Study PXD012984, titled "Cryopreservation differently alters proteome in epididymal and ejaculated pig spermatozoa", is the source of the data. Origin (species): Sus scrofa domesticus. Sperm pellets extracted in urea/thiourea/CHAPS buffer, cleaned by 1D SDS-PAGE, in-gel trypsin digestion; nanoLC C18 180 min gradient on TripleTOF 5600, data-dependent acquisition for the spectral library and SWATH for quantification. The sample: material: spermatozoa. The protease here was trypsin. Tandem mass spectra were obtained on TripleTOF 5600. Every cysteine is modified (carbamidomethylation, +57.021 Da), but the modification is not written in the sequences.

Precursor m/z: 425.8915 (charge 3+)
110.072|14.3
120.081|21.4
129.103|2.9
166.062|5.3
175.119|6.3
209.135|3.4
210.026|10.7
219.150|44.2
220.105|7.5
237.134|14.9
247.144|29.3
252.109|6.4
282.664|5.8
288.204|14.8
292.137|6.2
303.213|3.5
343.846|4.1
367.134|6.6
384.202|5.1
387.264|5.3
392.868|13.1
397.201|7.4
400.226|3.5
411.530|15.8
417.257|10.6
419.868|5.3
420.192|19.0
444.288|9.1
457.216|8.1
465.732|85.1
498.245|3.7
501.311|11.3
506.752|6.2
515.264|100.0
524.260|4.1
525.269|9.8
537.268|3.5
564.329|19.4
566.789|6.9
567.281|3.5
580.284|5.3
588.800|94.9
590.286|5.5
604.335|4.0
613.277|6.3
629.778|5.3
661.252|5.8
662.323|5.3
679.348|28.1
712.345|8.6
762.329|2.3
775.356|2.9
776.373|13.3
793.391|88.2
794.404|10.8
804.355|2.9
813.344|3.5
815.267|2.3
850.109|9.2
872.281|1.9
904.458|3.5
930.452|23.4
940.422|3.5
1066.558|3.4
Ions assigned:
y1 175.119
y2 303.213
y3 417.257
y3²⁺ 209.135
y4 564.329
y4²⁺ 282.664
y5 679.348
y6 793.391
y6²⁺ 397.201
y7 930.452
y7²⁺ 465.732
y8²⁺ 515.264
y8³⁺ 343.846
y9²⁺ 588.800
y9³⁺ 392.868
b2 247.144
b6 712.345
y3-NH3 400.226
y5-NH3 662.323
y6-NH3 776.373
y7-NH3²⁺ 457.216
y8-NH3²⁺ 506.752
b5-NH3 580.284
a2 219.150
VH internal 237.134
HN internal 252.109
HND internal 367.134
FVH internal 384.202
FVHN internal 498.245
Imm-H 110.072
Imm-F 120.081
Likeliest peptide: VFVHNDFNKR
How sure: 99%
Lower-ranked matches: none close
Molecular formula: C58H86N18O15
Calculated monoisotopic mass: 1274.6520 Da
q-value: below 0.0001